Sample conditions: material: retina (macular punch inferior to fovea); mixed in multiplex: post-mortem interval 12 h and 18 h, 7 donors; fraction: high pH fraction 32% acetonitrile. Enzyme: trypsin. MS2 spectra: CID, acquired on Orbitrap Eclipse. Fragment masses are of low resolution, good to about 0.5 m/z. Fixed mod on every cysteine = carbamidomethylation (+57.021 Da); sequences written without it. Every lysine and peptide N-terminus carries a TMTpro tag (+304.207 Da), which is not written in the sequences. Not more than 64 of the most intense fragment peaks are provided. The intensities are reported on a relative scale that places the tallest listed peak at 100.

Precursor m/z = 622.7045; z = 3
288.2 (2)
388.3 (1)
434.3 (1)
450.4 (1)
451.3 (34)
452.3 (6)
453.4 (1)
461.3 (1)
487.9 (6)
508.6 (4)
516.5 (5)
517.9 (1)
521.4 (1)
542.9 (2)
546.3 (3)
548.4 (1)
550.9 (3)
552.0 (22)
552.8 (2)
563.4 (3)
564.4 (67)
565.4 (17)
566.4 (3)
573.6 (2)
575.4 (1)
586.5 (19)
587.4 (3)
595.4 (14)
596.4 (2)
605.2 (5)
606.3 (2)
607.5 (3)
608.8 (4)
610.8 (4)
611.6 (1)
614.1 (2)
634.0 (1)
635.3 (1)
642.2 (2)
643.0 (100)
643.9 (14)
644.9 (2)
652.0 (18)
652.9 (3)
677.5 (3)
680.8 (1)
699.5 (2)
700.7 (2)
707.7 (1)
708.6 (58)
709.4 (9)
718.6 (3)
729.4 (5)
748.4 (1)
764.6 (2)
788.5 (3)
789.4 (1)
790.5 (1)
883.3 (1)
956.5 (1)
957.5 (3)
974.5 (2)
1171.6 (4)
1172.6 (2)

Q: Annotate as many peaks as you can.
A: y1+ 451.3, y1+ isotope 452.3, b6++ 487.9, b7++ 516.5, y2-H2O+ 546.3, b8++ 552.0, y2+ 564.4, y2+ isotope 565.4, b9-H2O++ 586.5, b9++ 595.4, b10-H2O++ 643.0, b10++ 652.0, y3+ 677.5, b11++ 708.6, y4+ 764.6, b5+ 788.5, b5+ isotope 789.4, b6+ 974.5, b9-H2O+ 1171.6, b9-H2O+ isotope 1172.6

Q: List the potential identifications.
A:
  ESPGLWGASILK, confident

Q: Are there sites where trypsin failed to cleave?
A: Missed cleavages: none.